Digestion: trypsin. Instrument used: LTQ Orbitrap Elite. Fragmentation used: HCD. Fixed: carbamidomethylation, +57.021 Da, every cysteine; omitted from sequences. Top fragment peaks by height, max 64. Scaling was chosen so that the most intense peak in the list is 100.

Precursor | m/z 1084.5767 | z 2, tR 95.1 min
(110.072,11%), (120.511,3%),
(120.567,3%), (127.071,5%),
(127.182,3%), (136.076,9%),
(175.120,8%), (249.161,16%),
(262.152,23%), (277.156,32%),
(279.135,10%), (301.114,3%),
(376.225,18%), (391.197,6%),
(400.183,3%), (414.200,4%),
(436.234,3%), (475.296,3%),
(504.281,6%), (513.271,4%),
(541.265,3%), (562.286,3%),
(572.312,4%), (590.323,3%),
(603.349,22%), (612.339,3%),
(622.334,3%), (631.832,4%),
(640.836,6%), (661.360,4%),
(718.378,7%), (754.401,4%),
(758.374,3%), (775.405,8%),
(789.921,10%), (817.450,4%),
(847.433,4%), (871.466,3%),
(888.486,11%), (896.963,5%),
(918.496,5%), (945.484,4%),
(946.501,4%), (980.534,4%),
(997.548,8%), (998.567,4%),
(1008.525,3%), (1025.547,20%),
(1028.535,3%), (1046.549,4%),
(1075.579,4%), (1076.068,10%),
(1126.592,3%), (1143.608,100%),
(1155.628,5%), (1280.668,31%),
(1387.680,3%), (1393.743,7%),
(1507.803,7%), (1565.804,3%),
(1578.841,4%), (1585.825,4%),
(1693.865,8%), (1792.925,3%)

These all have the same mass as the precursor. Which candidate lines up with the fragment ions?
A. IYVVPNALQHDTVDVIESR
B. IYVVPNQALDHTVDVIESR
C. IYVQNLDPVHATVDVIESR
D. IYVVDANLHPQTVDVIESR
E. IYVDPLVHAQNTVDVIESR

Candidate D: IYVVDANLHPQTVDVIESR.

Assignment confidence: 99%
Peaks accounted for: y10 (1143.608); b2 (277.156); y11 (1280.668); y2 (262.152); y5 (603.349); b9 (1025.547); b3 (376.225); a2 (249.161); b8 (888.486); imm. H (110.072); y14(2+) (789.921); precursor-NH3(2+) (1076.068); imm. Y (136.076); a9 (997.548); b7 (775.405); y1 (175.120); y15 (1693.865); y6 (718.378); y12 (1393.743); y13 (1507.803); y3 (391.197); y11(2+) (640.836); y4 (504.281); y8 (918.496); y16(2+) (896.963); y10(2+) (572.312); b9(2+) (513.271); y17(2+) (946.501); y11-H2O(2+) (631.832); precursor-H2O(2+) (1075.579); int(DANL) (414.200); b6 (661.360); b17-NH3(2+) (945.484); y7 (817.450); y15(2+) (847.433); y14 (1578.841); y13(2+) (754.401); y9 (1046.549); b14 (1565.804); y16 (1792.925); b9-NH3 (1008.525); int(ANLH) (436.234); b4 (475.296); b5 (590.323); int(DAN) (301.114); b8-NH3 (871.466); y10-NH3 (1126.592); y9-H2O (1028.535); int(VDAN) (400.183); b7-NH3 (758.374); int(PQTVD) (541.265)